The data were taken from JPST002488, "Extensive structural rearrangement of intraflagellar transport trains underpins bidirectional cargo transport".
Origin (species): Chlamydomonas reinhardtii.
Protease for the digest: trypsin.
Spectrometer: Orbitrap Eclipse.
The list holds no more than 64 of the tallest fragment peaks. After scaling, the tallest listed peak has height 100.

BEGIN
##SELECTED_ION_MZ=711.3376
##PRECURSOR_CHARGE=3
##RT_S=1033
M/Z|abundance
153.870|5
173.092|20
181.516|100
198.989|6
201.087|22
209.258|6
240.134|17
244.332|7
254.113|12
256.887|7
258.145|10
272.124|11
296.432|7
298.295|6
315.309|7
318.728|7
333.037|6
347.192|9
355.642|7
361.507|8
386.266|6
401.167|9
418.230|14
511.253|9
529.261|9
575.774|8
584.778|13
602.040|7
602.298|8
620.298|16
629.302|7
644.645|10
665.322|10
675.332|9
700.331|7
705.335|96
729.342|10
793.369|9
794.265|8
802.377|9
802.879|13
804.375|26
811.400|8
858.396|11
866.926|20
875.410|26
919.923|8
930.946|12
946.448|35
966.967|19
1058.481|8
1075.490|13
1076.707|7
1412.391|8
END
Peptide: EAAEKEAAEKEAAEQEAAEK, 99%
Mods: none
Error: -0.3 ppm
Intensity explained: 58%
Protein: Methionine synthase reductase (CHLRE_16g683550v5, A0A2K3CUX5)
Protein's organism: Chlamydomonas reinhardtii
Order not shown by the fragments: E1-A2, E6-A7, A8-E9, A18-K20
Ions assigned: 705.335 precursor-H2O 3+ | 946.448 y9 | 875.410 y8 | 804.375 y7 | 201.087 b2 | 173.092 a2 | 620.298 b12-H2O 2+ | 418.230 y4 | 1075.490 y10 | 584.778 b11-H2O 2+ | 802.879 y15 2+ M+1 | 930.946 y17 2+ | 254.113 b3-H2O | 272.124 b3 | 258.145 y2-H2O | 729.342 b7 | 644.645 y18 3+ | 802.377 y15 2+ | 529.261 b5 | 347.192 y3 | 675.332 y6 | 793.369 b15 2+ | 401.167 b4 | 511.253 b5-H2O | 602.298 y11 2+ | 919.923 b18-H2O 2+ | 629.302 b12 2+